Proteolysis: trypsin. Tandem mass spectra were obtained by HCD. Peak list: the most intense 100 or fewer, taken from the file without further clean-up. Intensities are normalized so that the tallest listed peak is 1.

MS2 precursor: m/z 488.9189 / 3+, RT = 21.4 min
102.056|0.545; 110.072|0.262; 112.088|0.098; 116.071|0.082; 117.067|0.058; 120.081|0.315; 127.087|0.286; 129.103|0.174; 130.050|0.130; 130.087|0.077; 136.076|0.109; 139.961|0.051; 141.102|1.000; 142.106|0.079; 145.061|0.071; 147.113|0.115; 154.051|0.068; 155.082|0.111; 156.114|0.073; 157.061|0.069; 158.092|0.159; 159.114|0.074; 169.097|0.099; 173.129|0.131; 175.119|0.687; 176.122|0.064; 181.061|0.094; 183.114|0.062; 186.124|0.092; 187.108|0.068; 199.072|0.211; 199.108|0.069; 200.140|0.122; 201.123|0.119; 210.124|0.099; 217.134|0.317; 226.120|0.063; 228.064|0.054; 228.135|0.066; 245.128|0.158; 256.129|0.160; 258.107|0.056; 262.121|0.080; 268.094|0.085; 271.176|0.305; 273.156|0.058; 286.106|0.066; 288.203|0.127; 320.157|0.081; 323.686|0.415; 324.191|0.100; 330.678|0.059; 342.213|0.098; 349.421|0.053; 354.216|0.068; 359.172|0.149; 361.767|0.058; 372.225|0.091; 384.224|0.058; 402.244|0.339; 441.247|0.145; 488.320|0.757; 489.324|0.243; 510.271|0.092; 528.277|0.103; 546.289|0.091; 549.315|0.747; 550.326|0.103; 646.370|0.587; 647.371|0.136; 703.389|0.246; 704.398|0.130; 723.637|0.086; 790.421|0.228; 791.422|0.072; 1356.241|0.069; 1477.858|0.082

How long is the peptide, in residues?
The peptide has 13 residues.

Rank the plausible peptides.
(cam)-KSVSSESGPFNLR (85%)

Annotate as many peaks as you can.
102.056 = imm(E); 112.088 = imm(R-NH3); 117.067 = int. SG-CO; 120.081 = imm(F); 127.087 = int. GP-CO; 145.061 = int. SG; 155.082 = int. GP; 158.092 = y1-NH3; 159.114 = int. SV-CO; 169.097 = int. SV-H2O; 175.119 = y1; 176.122 = y1+i; 186.124 = b1; 187.108 = int. SV; 200.140 = int. NL-CO; 217.134 = int. PF-CO; 228.135 = int. NL; 245.128 = int. PF; 256.129 = b2-NH3; 262.121 = int. FN; 271.176 = y2-NH3; 273.156 = b2; 288.203 = y2; 323.686 = y5²⁺; 324.191 = y5²⁺+i; 354.216 = b3-H2O; 359.172 = int. PFN; 372.225 = b3; 402.244 = y3; 441.247 = b4-H2O; 528.277 = b5-H2O; 546.289 = b5; 549.315 = y4; 646.370 = y5; 647.371 = y5+i; 703.389 = y6; 704.398 = y6+i; 790.421 = y7; 791.422 = y7+i

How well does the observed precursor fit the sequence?
m/z (calc) = 488.9196; error = -1.4 ppm.

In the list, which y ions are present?
y1, y2, y3, y4, y5, y6 and y7.